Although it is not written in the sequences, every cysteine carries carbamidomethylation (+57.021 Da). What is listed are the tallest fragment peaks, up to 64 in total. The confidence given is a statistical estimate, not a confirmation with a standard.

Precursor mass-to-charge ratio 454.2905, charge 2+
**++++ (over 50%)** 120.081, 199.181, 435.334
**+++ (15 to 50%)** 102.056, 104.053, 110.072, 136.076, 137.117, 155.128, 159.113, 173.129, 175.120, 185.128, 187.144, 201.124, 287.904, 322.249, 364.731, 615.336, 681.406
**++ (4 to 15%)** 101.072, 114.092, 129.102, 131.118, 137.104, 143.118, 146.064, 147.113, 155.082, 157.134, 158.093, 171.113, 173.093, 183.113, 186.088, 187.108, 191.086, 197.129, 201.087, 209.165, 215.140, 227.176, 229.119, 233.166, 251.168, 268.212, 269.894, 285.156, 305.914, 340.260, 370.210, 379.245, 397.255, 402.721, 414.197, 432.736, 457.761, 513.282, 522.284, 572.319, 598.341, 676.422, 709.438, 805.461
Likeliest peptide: LINAVELK(+8) - about even, 60%
Annotated peaks: y1 at 155.128 | y2 at 268.212 | y3 at 397.255 | y6 at 681.406 | b2 at 227.176 | y1-H2O at 137.117 | y3-H2O at 379.245 | b2-H2O at 209.165 | a2 at 199.181 | imm. E at 102.056

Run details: The study looks for host proteins near annexin A3 (ANXA3) in hepatitis C virus-infected hepatoma cells, using BioID2 proximity labeling with SILAC quantification. ANXA3-BioID2 or BioID2-only cells, HCV-infected or uninfected, were biotin-labeled. The sample: organism: Homo sapiens; hepatitis C virus; strain: Huh7.5; material: cell lysate streptavidin pull-down; extract: biotinylated proteins, streptavidin enrichment, in-gel trypsin digest. Protease used: trypsin. Which instrument and fragmentation? Q Exactive and HCD.